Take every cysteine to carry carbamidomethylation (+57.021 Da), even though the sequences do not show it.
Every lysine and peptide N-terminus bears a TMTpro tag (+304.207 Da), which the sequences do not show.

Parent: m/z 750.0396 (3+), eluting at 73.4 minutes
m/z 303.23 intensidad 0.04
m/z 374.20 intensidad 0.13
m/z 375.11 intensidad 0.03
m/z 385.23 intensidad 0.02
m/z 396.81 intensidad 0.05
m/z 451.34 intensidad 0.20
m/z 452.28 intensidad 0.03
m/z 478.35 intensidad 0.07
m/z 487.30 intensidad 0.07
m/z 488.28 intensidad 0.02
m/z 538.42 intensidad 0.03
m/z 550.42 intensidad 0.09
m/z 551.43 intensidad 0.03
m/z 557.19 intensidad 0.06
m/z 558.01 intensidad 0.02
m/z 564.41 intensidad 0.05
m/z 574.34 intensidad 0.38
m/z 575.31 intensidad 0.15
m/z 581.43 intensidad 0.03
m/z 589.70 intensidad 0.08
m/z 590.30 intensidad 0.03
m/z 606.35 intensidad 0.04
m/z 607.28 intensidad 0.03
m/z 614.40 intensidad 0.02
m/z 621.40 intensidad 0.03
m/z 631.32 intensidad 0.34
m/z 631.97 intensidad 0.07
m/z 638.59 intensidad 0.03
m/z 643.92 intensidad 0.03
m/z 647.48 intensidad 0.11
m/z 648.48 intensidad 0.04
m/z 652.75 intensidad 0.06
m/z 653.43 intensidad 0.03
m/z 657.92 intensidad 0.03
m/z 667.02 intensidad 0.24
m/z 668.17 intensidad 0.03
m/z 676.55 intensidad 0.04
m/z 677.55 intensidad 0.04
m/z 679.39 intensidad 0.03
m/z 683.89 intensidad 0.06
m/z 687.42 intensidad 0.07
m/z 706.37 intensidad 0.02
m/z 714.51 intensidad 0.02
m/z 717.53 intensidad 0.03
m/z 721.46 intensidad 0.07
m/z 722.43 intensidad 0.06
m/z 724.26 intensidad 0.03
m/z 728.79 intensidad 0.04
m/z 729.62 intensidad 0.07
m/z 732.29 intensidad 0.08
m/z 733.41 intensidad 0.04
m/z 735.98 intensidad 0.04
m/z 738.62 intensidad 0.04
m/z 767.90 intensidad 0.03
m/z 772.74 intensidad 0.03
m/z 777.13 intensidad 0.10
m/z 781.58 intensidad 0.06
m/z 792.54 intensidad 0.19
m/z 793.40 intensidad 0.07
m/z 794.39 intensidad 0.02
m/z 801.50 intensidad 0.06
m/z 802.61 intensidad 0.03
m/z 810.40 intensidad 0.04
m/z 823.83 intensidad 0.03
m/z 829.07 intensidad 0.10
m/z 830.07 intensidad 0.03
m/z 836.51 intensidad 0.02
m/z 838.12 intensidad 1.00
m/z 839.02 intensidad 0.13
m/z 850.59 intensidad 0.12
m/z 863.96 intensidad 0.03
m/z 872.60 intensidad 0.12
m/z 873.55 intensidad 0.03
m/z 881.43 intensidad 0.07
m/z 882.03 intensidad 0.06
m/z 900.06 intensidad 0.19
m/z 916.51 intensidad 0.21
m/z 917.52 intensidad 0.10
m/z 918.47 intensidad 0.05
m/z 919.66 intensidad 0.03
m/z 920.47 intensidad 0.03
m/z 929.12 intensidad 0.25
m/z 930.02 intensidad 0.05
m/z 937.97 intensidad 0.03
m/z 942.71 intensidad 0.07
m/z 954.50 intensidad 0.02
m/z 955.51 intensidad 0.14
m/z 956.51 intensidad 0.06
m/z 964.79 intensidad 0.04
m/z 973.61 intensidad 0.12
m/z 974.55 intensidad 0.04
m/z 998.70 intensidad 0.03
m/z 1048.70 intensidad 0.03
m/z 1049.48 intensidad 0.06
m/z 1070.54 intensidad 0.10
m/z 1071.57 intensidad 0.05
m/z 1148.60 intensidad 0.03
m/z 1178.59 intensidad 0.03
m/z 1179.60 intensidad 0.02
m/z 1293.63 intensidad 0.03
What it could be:
  TSIDAYDN(deam)FDNISLAQR - 0.90
Mods: deamidation on N8; Molecular formula: C91[13C]7H151N23[15N]2O35; Calculated monoisotopic mass: 2247.0980 Da; Bonds covered: 12 of 16; Protein's organism: Homo sapiens; Observed mass: 2247.097 Da; Order not shown by the fragments: T1-I3, N8-F9, Q16-R17
Fragment assignments: 838.12 [b12^2] | 574.34 [y5] | 929.12 [b14-H2O^2] | 667.02 [b9^2] | 916.51 [y8] | 792.54 [b5] | 575.31 [y5 13C] | 955.51 [b6] | 374.20 [y3] | 973.61 [b15^2] | 872.60 [b13-H2O^2] | 647.48 [y11^2] | 1070.54 [b7] | 829.07 [b12-H2O^2] | 917.52 [y8 13C] | 487.30 [y4] | 687.42 [y6] | 721.46 [b4] | 793.40 [b5 13C] | 801.50 [y7] | 956.51 [b6 13C] | 1071.57 [b7 13C] | 606.35 [b3] | 728.79 [y12^2] | 303.23 [y2] | 1293.63 [y11] | 802.61 [y7 13C] | 375.11 [y3 13C] | 1178.59 [y10] | 488.28 [y4 13C]

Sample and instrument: Sample source (organism): Homo sapiens. Sample details: material: retina (macular punch inferior to fovea); mixed in multiplex: post-mortem interval 12 h and 18 h, 7 donors; fraction: high pH fraction 21% acetonitrile. The protease here was trypsin. Instrument used: Orbitrap Eclipse. Fragmentation used: CID. Fragment tolerance: 0.5 m/z.